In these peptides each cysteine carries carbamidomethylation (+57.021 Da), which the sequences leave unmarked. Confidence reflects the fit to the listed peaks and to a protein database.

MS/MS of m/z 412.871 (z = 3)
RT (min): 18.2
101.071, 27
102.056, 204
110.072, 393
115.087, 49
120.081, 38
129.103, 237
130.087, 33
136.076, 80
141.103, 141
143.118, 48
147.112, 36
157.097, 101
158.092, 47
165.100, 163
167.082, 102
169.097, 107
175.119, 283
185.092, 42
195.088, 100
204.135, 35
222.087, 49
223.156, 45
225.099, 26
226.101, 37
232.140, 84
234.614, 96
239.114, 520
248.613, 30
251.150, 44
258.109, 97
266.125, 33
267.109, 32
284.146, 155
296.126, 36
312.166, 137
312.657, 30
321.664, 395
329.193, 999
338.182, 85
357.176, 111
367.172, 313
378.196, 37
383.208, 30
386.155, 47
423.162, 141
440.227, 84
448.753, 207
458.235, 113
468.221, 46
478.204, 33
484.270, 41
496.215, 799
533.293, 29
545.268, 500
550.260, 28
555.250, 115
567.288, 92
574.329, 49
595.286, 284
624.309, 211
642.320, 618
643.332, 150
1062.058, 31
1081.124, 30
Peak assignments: y1 +R 175.119, y2 +G 232.140, y3 +P 329.193, y3^2 165.100, y4 +E 458.235, y5 +S 545.268, y6 +P 642.320, y6^2 321.664, b2 +TH 239.114, b3 +Q 367.172, b4 +E 496.215, b4^2 248.613, b5 +V 595.286, y1-NH3 158.092, y3-NH3 312.166, y4-H2O 440.227, y6-H2O 624.309, y6-H2O^2 312.657, b4-H2O 478.204, a4 468.221, a5 567.288, internal-PS-CO 157.097, internal-PS-H2O 167.082, internal-PS 185.092, internal-QE 258.109, internal-HQ 266.125, internal-QEV 357.176, imm(Q) 101.071, imm(E) 102.056, imm(H) 110.072
Peptide: THQEVPSEPGR
Posterior probability: 0.99
Mods: none
Calculated monoisotopic mass: 1235.5895 Da
Share of listed intensity explained: 74%
Organism: Homo sapiens
Neutral mass: 1235.591 Da
Order not fixed by the main ion series: T1-H2

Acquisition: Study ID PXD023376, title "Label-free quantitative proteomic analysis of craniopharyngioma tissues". The origin of the sample is Homo sapiens. Label-free proteomic comparison of the two craniopharyngioma subtypes, adamantinomatous (ACP) and papillary (PCP), using frozen tumor tissue. Six ACP and six PCP tumors were each analysed by single-run LC-MS/MS to find subtype-associated protein changes. Enzymatic digestion was performed using trypsin. Spectra were acquired by HCD fragmentation; the instrument was Q Exactive Plus.